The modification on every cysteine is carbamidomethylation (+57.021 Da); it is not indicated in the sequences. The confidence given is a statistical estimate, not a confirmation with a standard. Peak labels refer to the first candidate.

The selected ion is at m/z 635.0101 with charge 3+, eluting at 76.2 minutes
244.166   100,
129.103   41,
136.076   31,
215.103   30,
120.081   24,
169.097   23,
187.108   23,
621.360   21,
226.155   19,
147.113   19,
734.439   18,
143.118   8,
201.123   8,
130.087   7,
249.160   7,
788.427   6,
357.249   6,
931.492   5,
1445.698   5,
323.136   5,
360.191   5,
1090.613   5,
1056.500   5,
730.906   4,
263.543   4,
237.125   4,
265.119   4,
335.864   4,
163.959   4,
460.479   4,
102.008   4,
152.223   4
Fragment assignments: 147.113 -> y1 | 244.166 -> y2 | 357.249 -> y3 | 621.360 -> y5 | 734.439 -> y6 | 1090.613 -> y9 | 730.906 -> y12^2 | 788.427 -> y13^2 | 215.103 -> b2 | 1056.500 -> b9 | 129.103 -> y1-H2O | 130.087 -> y1-NH3 | 226.155 -> y2-H2O | 187.108 -> a2 | 237.125 -> internal-TY-CO | 265.119 -> internal-TY | 136.076 -> Y immonium
Possible identities: {"VDLDNKQENILTYIPK": "high, 99%"}
Mods: none | Chemical formula: C85H139N21O28 | Precursor error: -0.7 ppm | Intensity explained: 75% | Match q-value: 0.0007 | Species: Clostridioides difficile

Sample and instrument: The sample was prepared from Clostridioides difficile 630. Experimental condition: strain: 630; material: spores; extract: total spore proteins, urea 8 M. The enzyme used for digestion was trypsin. Instrument: Q Exactive HF; fragmentation: HCD.